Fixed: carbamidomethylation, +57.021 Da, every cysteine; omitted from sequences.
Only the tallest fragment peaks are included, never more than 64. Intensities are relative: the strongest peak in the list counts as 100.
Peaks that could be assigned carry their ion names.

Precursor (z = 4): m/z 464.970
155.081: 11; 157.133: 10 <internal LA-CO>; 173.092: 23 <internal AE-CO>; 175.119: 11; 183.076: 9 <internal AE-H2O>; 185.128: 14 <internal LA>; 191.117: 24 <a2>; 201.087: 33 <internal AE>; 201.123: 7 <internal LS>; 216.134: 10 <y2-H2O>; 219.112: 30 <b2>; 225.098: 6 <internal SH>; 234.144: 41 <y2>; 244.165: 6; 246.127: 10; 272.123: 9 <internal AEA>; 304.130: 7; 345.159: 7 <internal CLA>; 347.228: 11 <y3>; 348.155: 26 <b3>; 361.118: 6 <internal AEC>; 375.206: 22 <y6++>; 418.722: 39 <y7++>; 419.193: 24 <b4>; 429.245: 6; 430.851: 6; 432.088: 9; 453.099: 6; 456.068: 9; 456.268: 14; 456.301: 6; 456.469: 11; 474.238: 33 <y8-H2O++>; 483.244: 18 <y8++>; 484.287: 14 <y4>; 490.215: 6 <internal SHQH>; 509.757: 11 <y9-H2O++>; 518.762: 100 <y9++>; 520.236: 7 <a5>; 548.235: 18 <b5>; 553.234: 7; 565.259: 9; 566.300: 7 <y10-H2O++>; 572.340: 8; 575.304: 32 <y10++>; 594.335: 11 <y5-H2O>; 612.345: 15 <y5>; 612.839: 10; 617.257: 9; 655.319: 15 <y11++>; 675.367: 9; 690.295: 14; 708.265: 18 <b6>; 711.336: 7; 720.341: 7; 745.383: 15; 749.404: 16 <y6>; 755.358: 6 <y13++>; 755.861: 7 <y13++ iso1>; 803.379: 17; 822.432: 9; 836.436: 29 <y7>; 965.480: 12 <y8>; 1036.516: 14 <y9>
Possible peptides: {"FAEAECLAESHQHLSK": "99%"}
Modifications: only the fixed ones | Molecular formula: C79H121N23O27S | Theoretical neutral mass: 1855.8523 Da | Bond coverage: 13 of 15 | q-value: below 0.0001 | Organism: Homo sapiens | Precursor neutral mass: 1855.851 Da | Stretches of unproven order: F1-A2, S15-K16

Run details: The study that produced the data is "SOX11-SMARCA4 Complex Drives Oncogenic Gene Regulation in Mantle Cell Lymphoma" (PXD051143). Sampled organism(s): Homo sapiens. Sample conditions: strain: JVM2; material: nuclear protein extract; genotype: BioID2-SOX11 fusion; treatment: doxycycline 0.1 ug/mL and biotin 50 uM; time: 24 h; extract: streptavidin pull-down of biotinylated proteins. Digestion protease: trypsin. Fragmentation by HCD; spectra measured on Orbitrap Fusion Lumos.